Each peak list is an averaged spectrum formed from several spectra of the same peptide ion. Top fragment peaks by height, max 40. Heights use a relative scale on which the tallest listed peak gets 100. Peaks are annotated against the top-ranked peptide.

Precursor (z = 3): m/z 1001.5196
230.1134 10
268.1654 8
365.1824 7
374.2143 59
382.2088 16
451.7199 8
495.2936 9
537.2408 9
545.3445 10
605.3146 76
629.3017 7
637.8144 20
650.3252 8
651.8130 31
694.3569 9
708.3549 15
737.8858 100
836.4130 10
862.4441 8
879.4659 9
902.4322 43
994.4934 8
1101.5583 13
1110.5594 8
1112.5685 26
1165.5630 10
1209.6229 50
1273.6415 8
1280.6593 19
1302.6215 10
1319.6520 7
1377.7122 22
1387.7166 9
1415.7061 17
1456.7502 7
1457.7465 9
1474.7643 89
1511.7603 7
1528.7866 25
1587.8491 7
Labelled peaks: [(230.11, "QT internal"), (268.17, "b3"), (365.18, "b4-NH3"), (374.21, "y4"), (382.21, "b4"), (451.72, "y9 2+"), (495.29, "b5"), (605.31, "y12 2+"), (651.81, "b13 2+"), (708.35, "b14 2+"), (737.89, "y15 2+"), (862.44, "b9-NH3"), (879.47, "b9"), (902.43, "y9"), (994.49, "b10"), (1112.57, "y11"), (1165.56, "b12"), (1209.62, "y12"), (1280.66, "y13"), (1302.62, "b13"), (1377.71, "y14"), (1387.72, "a14"), (1415.71, "b14"), (1456.75, "y15-H2O"), (1457.75, "y15-NH3"), (1474.76, "y15"), (1511.76, "b15-NH3"), (1528.79, "b15"), (1587.85, "y16")]
Peptide: PIGNLGNNVN(deam)GNHLIPPAPPLPSQTDGAAR, 90% / PIGNLGNNVNGN(deam)HLIPPAPPLPSQTDGAAR, 5%
Positional isomers that this scan does not fully resolve.
Molecular formula: C130H208N40O42
Residues whose order the peaks leave open: P1-G3, G6-V9, G11-N12, P20-L21, P22-D26, G27-R30

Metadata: Sample origin: Escherichia coli. Peptides were fragmented with HCD.